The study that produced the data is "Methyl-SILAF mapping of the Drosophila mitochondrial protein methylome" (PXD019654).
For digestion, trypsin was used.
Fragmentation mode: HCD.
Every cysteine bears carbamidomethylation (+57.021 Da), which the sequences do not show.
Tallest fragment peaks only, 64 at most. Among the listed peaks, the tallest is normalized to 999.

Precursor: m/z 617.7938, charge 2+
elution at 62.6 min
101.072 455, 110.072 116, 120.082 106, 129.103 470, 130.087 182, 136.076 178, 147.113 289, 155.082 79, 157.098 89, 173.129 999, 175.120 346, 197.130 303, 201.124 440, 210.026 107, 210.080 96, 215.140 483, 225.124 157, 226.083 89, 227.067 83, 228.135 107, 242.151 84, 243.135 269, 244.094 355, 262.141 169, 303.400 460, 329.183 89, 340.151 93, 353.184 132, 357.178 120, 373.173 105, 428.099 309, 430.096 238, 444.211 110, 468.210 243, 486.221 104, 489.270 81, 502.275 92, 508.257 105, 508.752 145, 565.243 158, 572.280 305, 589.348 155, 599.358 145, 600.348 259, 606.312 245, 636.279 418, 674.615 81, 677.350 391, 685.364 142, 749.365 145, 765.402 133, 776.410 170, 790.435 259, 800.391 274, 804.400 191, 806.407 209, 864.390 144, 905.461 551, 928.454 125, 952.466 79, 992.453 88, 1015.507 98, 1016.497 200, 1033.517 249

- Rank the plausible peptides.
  {"EIQDIANEM(ox)R": "99%"}

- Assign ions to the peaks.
  - y1, 175.12
- y4, 565.24
- y5, 636.28
- y6, 749.37
- y7, 864.39
- y8, 992.45
- b2, 243.14
- b4, 486.22
- y5-CH4SO, 572.28
- y6-CH4SO, 685.36
- y7-CH4SO, 800.39
- y8-CH4SO, 928.45
- b2-H2O, 225.12
- b3-H2O, 353.18
- b4-H2O, 468.21
- a2, 215.14
- Q immonium, 101.07

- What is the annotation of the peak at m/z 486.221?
  Ion b4 is the peak at m/z 486.221: the first 4 residues (EIQD), charge 1+.